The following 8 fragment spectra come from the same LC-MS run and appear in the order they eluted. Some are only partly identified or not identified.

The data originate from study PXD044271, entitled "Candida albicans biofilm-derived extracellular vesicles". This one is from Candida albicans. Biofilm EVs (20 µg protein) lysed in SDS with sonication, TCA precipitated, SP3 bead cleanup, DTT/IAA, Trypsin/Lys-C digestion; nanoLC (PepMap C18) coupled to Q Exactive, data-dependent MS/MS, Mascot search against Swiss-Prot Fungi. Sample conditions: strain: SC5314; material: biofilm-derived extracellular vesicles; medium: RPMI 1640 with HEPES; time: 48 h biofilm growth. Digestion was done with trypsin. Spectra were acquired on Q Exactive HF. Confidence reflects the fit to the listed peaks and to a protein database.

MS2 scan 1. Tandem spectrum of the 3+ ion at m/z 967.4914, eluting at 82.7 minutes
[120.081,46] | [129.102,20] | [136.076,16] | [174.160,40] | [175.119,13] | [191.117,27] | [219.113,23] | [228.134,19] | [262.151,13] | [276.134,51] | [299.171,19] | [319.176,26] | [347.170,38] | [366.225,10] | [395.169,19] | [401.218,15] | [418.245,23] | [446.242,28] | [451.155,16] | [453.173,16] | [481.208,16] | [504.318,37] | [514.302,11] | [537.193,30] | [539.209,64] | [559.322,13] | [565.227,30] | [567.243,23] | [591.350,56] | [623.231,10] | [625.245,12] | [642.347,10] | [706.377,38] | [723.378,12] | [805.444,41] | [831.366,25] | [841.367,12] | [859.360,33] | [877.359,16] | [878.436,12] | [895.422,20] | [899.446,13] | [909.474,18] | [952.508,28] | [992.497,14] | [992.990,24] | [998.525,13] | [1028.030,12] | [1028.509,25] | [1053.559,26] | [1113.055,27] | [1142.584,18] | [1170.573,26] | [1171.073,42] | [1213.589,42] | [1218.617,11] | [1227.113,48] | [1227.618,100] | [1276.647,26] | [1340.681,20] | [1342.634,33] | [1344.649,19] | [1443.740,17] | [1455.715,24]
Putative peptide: FAGAVLDGLAGEKDVIEC[Carbamidomethyl]TFVDSPLFK picked at isotope +2
P(correct): 0.99
Peaks accounted for: y22(2+) isotope 1227.618, y5 591.350, b3 276.134, y22(2+) 1227.113, imm. F 120.081, y10 1213.589, y21(2+) isotope 1171.073, y7 805.444, y6 706.377, b4 347.170, y4 504.318, y11 1342.634, b5 446.242, y8 952.508, y20(2+) 1113.055, a2 191.117, y9 1053.559, y21(2+) 1170.573, a4 319.176, y23(2+) 1276.647, y17(2+) isotope 992.990, y12 1455.715, a5 418.245, b2 219.113, y25(2+) 1340.681, y1-H2O 129.102, int. GAV 228.134, int. AGAV 299.171, b15 1443.740, y17(2+) 992.497, b6 559.322

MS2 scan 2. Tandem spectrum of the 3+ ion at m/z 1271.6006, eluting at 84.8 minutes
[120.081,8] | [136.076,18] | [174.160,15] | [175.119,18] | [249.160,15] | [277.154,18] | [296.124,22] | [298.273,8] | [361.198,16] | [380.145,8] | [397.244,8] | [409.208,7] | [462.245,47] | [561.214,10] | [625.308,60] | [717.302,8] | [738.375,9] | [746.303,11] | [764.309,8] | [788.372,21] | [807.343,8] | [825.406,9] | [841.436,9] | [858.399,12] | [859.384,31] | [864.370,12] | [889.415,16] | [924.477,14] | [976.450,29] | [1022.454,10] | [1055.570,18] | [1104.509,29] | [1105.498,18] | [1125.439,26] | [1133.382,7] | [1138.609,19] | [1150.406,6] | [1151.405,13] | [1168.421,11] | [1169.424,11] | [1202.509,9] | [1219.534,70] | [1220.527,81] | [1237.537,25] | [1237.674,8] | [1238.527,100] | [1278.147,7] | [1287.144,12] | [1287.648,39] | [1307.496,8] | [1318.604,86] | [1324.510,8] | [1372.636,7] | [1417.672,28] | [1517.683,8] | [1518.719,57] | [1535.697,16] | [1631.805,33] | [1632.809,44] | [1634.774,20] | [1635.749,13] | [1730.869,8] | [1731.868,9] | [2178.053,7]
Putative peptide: TDYPGTEN[Deamidated]M[Oxidation]VIPTVVGGGSTSVITVVDQSTYYTWR picked at isotope +2
P(correct): 0.90
Peaks accounted for: b11 1238.527, y10 1318.604, y9 isotope 1220.527, y9 1219.534, y4 625.308, y12 1518.719, y3 462.245, y13 isotope 1632.809, y24(2+) isotope 1287.648, y13 1631.805, y8 1104.509, y7 976.450, y11 1417.672, b10 1125.439, y5 788.372, y1 175.119, imm. Y 136.076, y2 361.198, b14 1535.697, y6 889.415, y24(2+) 1287.144, b7-H2O 746.303, y14 isotope 1731.868, y9-NH3 1202.509, b7 764.309, int. PTVV 397.244, b3 380.145, b14-H2O 1517.683, y14 1730.869, y24-H2O(2+) 1278.147

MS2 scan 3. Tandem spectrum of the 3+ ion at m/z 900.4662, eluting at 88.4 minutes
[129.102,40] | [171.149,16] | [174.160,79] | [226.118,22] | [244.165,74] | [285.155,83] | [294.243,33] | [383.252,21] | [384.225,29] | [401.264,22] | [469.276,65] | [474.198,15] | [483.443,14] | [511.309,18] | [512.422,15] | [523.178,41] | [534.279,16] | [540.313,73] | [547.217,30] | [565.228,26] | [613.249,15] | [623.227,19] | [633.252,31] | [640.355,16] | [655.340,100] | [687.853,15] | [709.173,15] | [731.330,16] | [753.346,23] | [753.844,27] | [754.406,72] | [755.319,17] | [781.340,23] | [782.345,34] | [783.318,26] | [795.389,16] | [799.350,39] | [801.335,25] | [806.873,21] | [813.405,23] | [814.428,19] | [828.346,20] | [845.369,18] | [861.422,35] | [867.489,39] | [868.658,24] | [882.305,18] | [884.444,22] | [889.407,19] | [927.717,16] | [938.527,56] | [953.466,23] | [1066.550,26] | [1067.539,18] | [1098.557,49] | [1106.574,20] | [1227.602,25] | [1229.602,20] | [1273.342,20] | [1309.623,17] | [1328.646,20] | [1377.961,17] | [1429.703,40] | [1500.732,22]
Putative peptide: NGLVDASGVASLLATTEC[Carbamidomethyl]AIVDAPQPK picked at isotope +2
P(correct): 0.99
Peaks accounted for: y6 655.340, b3 285.155, y2 244.165, y5 540.313, y7 754.406, y4 469.276, y9 938.527, y10 1098.557, y13 1429.703, y1-H2O 129.102, y8 867.489, b4 384.225, b12-H2O 1066.550, y11 1227.602, b11-H2O 953.466, b9 813.405, int. PQ 226.118, b10 884.444, y14 1500.732, y12 1328.646, b12-NH3 1067.539, b9-H2O 795.389, int. EC[Carbamidomethyl]AI 474.198

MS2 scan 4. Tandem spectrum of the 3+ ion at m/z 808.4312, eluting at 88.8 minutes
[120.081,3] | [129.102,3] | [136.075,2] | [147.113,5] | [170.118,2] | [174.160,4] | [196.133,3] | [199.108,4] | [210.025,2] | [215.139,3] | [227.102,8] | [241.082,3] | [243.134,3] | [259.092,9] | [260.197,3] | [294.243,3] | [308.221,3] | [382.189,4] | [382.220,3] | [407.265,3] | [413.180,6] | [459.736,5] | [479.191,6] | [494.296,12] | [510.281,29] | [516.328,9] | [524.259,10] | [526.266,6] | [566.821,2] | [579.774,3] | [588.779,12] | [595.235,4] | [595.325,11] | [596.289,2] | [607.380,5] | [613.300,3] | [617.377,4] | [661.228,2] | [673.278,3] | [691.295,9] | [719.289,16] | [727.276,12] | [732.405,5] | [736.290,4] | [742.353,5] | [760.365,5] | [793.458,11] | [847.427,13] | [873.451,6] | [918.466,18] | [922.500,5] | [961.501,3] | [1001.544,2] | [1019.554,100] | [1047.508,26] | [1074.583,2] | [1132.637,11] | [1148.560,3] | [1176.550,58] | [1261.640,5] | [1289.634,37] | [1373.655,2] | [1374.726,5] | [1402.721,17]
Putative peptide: RVFITDDAEELIPEWLSFIK picked at isotope +2
P(correct): 0.99
Peaks accounted for: y8 1019.554, b10 1176.550, b11 1289.634, y8(2+) 510.281, b9 1047.508, b8 918.466, b12 1402.721, b7 847.427, b10(2+) 588.779, y4 494.296, y9 1132.637, y6 793.458, b9(2+) 524.259, b4 516.328, int. EE 259.092, int. PE 227.102, int. PEW 413.180, int. IPEW 526.266, a11 1261.640, int. PEWLSF 760.365, b8(2+) 459.736, y1 147.113, b6 732.405, y5 607.380, y7 922.500, a12 1374.726, int. PE-CO 199.108, b5 617.377, b10-H2O(2+) 579.774, y3 407.265, a10 1148.560, y1-H2O 129.102, y2 260.197, int. PEWLS 613.300, int. EE-H2O 241.082, int. IT 215.139, int. EL 243.134, y8-H2O 1001.544, y9(2+) 566.821

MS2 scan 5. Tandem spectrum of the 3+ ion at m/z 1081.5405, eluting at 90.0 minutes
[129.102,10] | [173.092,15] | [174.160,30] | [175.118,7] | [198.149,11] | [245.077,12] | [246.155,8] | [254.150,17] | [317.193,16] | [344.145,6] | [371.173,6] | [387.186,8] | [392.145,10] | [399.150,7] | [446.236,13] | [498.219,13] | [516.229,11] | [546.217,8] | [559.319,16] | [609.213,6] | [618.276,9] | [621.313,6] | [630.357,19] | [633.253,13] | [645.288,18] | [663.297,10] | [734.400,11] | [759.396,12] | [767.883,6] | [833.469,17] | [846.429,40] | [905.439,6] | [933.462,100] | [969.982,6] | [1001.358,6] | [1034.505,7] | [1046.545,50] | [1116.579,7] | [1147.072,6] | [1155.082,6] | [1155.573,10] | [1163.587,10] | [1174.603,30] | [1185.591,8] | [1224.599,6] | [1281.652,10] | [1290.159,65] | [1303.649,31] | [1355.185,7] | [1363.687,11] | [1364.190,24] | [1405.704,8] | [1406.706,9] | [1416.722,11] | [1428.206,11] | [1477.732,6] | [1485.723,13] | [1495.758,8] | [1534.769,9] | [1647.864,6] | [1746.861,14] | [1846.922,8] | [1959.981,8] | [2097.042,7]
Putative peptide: ATVDEFPLC[Carbamidomethyl]IHLVSNELEQLSSEALEAAR picked at isotope +1
P(correct): 0.99
Peaks accounted for: y9 933.462, y23(2+) 1290.159, y10 1046.545, y8 846.429, y12 1303.649, y11 1174.603, y24(2+) isotope 1364.190, y6 630.357, b6-H2O 645.288, b3-H2O 254.150, y5 559.319, y3 317.193, b2 173.092, y16 1746.861, b5-H2O 498.219, y26(2+) 1485.723, y4 446.236, y7 759.396, int. DE 245.077, y24(2+) 1363.687, int. PLC[Carbamidomethyl]IHL 734.400, y25(2+) 1428.206, b5 516.229, y13 1416.722, int. DEF 392.145, b6 663.297, b20(2+) isotope 1155.573, y23-NH3(2+) 1281.652, b13 1495.758, b4 387.186, y2 246.155, y24-NH3(2+) 1355.185, b18(2+) 1034.505, y1 175.118, int. VDE 344.145, int. PLC[Carbamidomethyl] 371.173, int. PLC[Carbamidomethyl]IH 621.313, b20(2+) 1155.082, b17(2+) 969.982

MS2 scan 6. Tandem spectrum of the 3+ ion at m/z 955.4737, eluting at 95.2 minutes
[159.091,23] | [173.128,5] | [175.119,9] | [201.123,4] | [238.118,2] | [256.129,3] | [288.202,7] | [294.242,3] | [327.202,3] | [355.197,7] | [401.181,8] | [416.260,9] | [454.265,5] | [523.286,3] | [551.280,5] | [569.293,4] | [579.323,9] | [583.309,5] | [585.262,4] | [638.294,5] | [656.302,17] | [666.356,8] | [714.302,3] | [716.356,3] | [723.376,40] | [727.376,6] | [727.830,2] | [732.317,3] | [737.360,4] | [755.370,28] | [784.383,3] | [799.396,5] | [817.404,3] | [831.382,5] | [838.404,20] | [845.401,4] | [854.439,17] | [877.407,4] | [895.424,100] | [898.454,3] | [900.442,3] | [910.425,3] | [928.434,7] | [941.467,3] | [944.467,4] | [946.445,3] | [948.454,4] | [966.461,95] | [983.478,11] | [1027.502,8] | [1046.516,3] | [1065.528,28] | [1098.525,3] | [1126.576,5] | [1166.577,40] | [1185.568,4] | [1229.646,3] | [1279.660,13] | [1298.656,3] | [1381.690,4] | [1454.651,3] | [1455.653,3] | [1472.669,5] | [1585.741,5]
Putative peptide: SLAQFLFNDKNAVVRFDMSEFQEK picked at isotope +1
P(correct): 0.35
Peaks accounted for: y13 1585.741, y4 551.280, a2 173.128, b2 201.123, b13-NH3(2+) 716.356, y13-H2O(2+) 784.383

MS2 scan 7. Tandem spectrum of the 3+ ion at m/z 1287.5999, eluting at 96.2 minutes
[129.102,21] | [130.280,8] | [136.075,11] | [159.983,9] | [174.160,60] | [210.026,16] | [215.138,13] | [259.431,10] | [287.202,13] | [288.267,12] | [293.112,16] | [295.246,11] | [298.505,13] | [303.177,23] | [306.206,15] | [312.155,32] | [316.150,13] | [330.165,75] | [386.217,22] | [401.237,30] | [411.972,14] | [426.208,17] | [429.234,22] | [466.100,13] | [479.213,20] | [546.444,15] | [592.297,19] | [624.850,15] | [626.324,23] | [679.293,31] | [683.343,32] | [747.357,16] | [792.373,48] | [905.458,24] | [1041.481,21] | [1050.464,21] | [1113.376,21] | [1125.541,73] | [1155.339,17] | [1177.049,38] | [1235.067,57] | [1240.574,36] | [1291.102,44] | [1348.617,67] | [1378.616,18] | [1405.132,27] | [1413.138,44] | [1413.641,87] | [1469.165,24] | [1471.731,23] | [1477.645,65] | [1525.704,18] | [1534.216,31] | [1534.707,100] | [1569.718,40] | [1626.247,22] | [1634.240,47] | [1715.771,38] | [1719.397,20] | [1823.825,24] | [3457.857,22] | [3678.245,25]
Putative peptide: ITDVYEALEEDIDTAVEAAQAAYHN[Deamidated]GWAQGPPEQR picked at isotope +2
P(correct): 0.90
Peaks accounted for: y26(2+) isotope 1413.641, b3 330.165, y10 1125.541, y25(2+) 1348.617, b7 792.373, y30(2+) 1634.240, y24(2+) 1291.102, y26(2+) 1413.138, y29(2+) 1569.718, y22(2+) 1177.049, y31(2+) 1715.771, y11 1240.574, y6 683.343, b3-H2O 312.155, a4 401.237, b8 905.458, y5 626.324, y2 303.177, b4 429.234, y19(2+) 1041.481, int. TDVY 479.213, b5 592.297, int. YE 293.112, int. TDV 316.150, b2 215.138, imm. Y 136.075

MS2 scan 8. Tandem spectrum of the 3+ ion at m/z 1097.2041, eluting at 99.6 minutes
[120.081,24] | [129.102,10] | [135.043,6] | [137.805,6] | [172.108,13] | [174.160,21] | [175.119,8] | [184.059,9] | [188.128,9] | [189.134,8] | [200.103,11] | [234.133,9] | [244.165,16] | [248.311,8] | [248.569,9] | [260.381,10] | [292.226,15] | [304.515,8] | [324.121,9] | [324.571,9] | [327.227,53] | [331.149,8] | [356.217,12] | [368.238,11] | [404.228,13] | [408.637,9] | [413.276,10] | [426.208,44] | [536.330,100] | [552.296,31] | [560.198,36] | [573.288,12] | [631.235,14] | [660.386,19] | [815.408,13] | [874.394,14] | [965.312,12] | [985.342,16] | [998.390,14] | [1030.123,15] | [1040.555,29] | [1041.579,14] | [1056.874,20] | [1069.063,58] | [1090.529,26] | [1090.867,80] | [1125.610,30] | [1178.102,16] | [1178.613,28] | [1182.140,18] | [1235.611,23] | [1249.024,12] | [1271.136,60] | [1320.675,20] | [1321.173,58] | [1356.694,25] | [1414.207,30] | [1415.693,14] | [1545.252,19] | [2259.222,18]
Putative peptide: QAFDDAVADLETLSEDSYKDSTLIMQLLR picked at isotope +2
P(correct): 0.85
Peaks accounted for: parent-NH3(3+) 1090.867, y22(2+) 1271.136, y23(2+) isotope 1321.173, b5-NH3 560.198, y20(2+) isotope 1178.613, parent-H2O(3+) 1090.529, imm. F 120.081, y21(2+) 1235.611, y23(2+) 1320.675, y5 660.386, y20(2+) 1178.102, b6-NH3 631.235, a2 172.108, b2 200.103, y1 175.119